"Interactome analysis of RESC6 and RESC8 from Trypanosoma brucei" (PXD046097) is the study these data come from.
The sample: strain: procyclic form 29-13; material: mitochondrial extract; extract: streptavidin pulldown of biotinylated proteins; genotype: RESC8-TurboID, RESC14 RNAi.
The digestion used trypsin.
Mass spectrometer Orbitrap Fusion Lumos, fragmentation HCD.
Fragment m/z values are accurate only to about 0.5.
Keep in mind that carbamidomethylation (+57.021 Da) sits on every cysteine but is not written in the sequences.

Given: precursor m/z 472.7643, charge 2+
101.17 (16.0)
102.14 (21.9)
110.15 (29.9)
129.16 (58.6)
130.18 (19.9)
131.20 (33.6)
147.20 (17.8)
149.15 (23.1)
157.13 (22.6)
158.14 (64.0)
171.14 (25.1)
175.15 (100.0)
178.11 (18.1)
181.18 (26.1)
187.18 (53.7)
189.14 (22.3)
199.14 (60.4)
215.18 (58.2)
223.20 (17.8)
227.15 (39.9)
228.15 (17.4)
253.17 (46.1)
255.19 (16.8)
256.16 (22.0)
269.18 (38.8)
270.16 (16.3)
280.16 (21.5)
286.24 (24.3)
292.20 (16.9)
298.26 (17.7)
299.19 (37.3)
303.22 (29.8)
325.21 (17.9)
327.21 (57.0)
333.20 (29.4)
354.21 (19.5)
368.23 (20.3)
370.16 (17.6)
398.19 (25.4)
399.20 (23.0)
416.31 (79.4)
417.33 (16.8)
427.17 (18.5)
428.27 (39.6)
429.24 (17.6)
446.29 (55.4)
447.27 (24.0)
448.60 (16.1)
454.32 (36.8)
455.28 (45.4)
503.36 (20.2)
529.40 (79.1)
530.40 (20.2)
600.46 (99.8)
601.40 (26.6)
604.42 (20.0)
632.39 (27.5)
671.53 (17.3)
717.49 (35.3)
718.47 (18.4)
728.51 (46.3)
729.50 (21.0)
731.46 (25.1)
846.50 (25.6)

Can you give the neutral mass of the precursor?
943.514 Da = 2 × (m/z − 1.00728).

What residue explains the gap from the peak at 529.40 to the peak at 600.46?
With a residue mass of 71.04, alanine (A) matches the gap of 71.06.

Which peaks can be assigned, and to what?
175.15: y1 +R
303.22: y2 +Q
416.31: y3 +L
529.40: y4 +L
600.46: y5 +A
671.53: y6 +A
728.51: y7 +G
157.13: y1-H2O
286.24: y2-NH3
199.14: b2-H2O
256.16: b3-H2O
327.21: b4-H2O
398.19: b5-H2O
102.14: a1
189.14: a2
417.33: y3 13C
530.40: y4 13C
601.40: y5 13C
729.50: y7 13C

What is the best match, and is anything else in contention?
1) ESGAALLQR, probability 0.99

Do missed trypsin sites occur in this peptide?
Zero.

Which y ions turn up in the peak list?
y1, y2, y3, y4, y5, y6 and y7.

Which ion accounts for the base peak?
Peak m/z 175.15 -> y1: the last residue (R), charge 1+.